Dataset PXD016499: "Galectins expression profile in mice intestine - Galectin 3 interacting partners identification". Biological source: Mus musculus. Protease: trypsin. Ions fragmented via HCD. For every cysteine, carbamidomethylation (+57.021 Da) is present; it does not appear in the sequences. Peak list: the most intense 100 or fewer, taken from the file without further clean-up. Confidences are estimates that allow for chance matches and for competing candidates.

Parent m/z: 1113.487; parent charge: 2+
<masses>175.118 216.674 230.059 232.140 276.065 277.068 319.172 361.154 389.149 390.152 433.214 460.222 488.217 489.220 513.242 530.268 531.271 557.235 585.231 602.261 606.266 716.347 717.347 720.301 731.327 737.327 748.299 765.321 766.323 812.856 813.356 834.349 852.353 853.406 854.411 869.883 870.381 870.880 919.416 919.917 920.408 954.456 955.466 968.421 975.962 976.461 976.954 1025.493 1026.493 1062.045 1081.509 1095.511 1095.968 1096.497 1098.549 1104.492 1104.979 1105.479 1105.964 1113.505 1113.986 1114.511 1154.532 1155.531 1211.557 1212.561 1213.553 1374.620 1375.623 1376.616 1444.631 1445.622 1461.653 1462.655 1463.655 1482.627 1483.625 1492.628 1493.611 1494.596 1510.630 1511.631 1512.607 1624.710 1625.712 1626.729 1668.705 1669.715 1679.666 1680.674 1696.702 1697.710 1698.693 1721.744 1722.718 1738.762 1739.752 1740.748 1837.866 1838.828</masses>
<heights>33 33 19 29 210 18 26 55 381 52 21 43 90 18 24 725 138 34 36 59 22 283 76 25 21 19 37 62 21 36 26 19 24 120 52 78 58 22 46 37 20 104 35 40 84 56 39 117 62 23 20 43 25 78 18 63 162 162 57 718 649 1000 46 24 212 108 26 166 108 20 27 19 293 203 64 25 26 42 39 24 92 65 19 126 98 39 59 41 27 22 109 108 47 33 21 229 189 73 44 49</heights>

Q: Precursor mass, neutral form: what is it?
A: 2224.959 Da; that is (m/z − 1.00728) times 2.

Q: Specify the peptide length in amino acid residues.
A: 19 amino acid residues.

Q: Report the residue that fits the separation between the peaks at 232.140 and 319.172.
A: gap=87.032; residue=serine (S); residue mass=87.032

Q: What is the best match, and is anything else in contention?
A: CDLVNYSYGEATHWPNSGR
Chance of being right: 0.99

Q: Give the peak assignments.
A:
m/z 175.118: y1
m/z 232.140: y2
m/z 319.172: y3
m/z 433.214: y4
m/z 530.268: y5
m/z 716.347: y6
m/z 853.406: y7
m/z 954.456: y8
m/z 1025.493: y9
m/z 513.242: y9++
m/z 1154.532: y10
m/z 1211.557: y11
m/z 1374.620: y12
m/z 1461.653: y13
m/z 731.327: y13++
m/z 1624.710: y14
m/z 812.856: y14++
m/z 1738.762: y15
m/z 869.883: y15++
m/z 919.416: y16++
m/z 975.962: y17++
m/z 276.065: b2
m/z 389.149: b3
m/z 488.217: b4
m/z 602.261: b5
m/z 765.321: b6
m/z 852.353: b7
m/z 1510.630: b13
m/z 1696.702: b14
m/z 1444.631: y13-NH3
m/z 1721.744: y15-NH3
m/z 585.231: b5-NH3
m/z 748.299: b6-NH3
m/z 834.349: b7-H2O
m/z 1492.628: b13-H2O
m/z 1493.611: b13-NH3
m/z 1679.666: b14-NH3
m/z 361.154: a3
m/z 460.222: a4
m/z 737.327: a6
m/z 1482.627: a13
m/z 1668.705: a14
m/z 1104.492: precursor-H2O++
m/z 1104.979: precursor-NH3++
m/z 277.068: b2 M+1
m/z 390.152: b3 M+1
m/z 489.220: b4 M+1
m/z 531.271: y5 M+1
m/z 717.347: y6 M+1
m/z 766.323: b6 M+1
m/z 813.356: y14++ M+1
m/z 854.411: y7 M+1
m/z 870.381: y15++ M+1
m/z 870.880: y15++ M+2
m/z 919.917: y16++ M+1
m/z 955.466: y8 M+1
m/z 976.461: y17++ M+1
m/z 1026.493: y9 M+1
m/z 1105.479: precursor-NH3++ M+1
m/z 1155.531: y10 M+1
m/z 1212.561: y11 M+1
m/z 1375.623: y12 M+1
m/z 1376.616: y12 M+2
m/z 1445.622: y13-NH3 M+1
m/z 1462.655: y13 M+1
m/z 1463.655: y13 M+2
m/z 1483.625: a13 M+1
m/z 1511.631: b13 M+1
m/z 1625.712: y14 M+1
m/z 1626.729: y14 M+2
m/z 1669.715: a14 M+1
m/z 1680.674: b14-NH3 M+1
m/z 1697.710: b14 M+1
m/z 1739.752: y15 M+1
m/z 1740.748: y15 M+2

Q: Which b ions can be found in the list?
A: b2, b3, b4, b5, b6, b7, b13 and b14.

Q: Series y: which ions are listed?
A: y1, y2, y3, y4, y5, y6, y7, y8, y9, y10, y11, y12, y13, y14, y15, y16 and y17.

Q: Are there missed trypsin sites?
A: It has none.

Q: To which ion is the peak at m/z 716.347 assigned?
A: The m/z 716.347 peak is y6, meaning the last 6 residues (WPNSGR), charge 1+.